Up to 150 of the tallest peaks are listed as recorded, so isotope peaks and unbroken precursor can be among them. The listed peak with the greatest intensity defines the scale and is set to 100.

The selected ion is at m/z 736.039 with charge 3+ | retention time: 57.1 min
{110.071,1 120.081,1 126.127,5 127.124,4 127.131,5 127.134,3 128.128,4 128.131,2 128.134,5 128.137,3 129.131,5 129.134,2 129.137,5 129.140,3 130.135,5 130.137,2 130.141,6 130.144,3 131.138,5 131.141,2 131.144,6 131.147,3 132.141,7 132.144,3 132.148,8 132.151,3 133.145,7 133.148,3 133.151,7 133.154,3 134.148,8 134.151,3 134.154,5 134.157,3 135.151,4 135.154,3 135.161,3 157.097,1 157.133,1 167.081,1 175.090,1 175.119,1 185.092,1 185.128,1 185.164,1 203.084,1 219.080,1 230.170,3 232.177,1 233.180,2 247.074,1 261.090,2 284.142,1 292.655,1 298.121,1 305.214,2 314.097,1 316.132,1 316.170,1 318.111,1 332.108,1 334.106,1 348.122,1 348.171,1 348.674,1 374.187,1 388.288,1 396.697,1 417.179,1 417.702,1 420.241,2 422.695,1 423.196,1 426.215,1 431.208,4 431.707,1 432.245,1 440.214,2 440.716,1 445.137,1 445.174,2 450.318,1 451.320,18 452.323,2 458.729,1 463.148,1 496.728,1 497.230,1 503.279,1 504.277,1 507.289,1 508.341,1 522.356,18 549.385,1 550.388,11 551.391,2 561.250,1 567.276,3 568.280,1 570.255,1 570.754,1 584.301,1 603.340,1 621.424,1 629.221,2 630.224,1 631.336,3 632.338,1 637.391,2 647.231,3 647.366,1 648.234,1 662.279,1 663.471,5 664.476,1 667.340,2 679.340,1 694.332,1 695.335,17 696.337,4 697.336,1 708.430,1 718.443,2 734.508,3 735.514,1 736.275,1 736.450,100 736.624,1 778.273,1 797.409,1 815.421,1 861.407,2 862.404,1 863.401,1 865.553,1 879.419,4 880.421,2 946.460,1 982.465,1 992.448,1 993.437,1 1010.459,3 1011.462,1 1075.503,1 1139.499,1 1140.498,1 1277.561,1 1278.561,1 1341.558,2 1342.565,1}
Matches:
1) (tmtpro)-DM(ox)QPSMESDMALVK(tmtpro) (confident, 99%)
Modifications: a TMTpro tag on the N-terminus, oxidation on M2 and a TMTpro tag on K14; Calculated mass: 2205.0977 Da; Cleavages seen: 10 of 13; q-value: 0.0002; Source protein: Microtubule-associated protein 4 (MAP4, P27816); Residues: 291-304; Species: Homo sapiens; Residues the ladder does not order: P4-S5, S8-D9, M10-A11
Annotation: 451.32 is y1+, 695.34 is b3+, 550.39 is y2+, 134.15 is tag reporter, 132.15 is tag reporter, 133.15 is tag reporter, 132.14 is tag reporter, 133.15 is tag reporter, 131.14 is tag reporter, 130.14 is tag reporter, 134.15 is tag reporter, 127.13 is tag reporter, 126.13 is tag reporter, 663.47 is y3+, 129.14 is tag reporter, 128.13 is tag reporter, 131.14 is tag reporter, 130.14 is tag reporter, 129.13 is tag reporter, 135.15 is tag reporter, 127.12 is tag reporter, 879.42 is b5+, 128.13 is tag reporter, 696.34 is b3+ iso1, 132.14 is tag reporter, 133.15 is tag reporter, 135.16 is tag reporter, 647.23 is internal PSMESD, 129.14 is tag reporter, 631.34 is b3-CH4SO+, 127.13 is tag reporter, 130.14 is tag reporter, 135.15 is tag reporter, 131.15 is tag reporter, 132.15 is tag reporter, 134.15 is tag reporter, 134.16 is tag reporter, 133.15 is tag reporter, 1010.46 is b6+, 567.28 is b2+, 128.14 is tag reporter, 131.14 is tag reporter, 129.13 is tag reporter, 130.14 is tag reporter, 128.13 is tag reporter, 861.41 is b5-H2O+, 305.21 is tag ion, 1341.56 is b9+, 445.17 is internal PSME, 551.39 is y2+ iso1, 667.34 is a3+, 452.32 is y1+ iso1, 420.24 is b1+, 261.09 is internal ME, 880.42 is b5+ iso1, 167.08 is internal PS-H2O, 1342.57 is b9+ iso1, 1011.46 is b6+ iso1, 664.48 is y3+ iso1, 862.40 is b5-H2O+ iso1, 185.09 is internal PS, 1139.50 is b7+, 648.23 is internal PSMESD iso1, 463.15 is internal MESD, 332.11 is internal ESD, 314.10 is internal ESD-H2O, 157.10 is internal PS-CO, 1277.56 is b9-CH4SO+, 815.42 is b5-CH4SO+, 298.12 is internal PSM-H2O, 503.28 is b2-CH4SO+, 865.55 is y5+, 632.34 is b3-CH4SO+ iso1, 697.34 is b3+ iso2, 334.11 is internal SDM, 219.08 is internal SM, 316.17 is internal MAL, 247.07 is internal DM, 316.13 is internal PSM, 1278.56 is b9-CH4SO+ iso1, 946.46 is b6-CH4SO+, 1075.50 is b7-CH4SO+, 992.45 is b6-H2O+, 318.11 is internal DMA, 982.47 is a6+, 157.13 is internal AL-CO, 1140.50 is b7+ iso1, 348.12 is internal SME, 568.28 is b2+ iso1, 203.08 is internal MA, 993.44 is b6-NH3+, 863.40 is b5-H2O+ iso2, 185.13 is internal AL, 175.09 is internal MA-CO

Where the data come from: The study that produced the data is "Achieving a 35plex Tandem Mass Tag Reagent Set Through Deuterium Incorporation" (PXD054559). This sample is of Homo sapiens origin. Conditions of this sample: material: cells. Digest: trypsin. Fragmentation mode: HCD.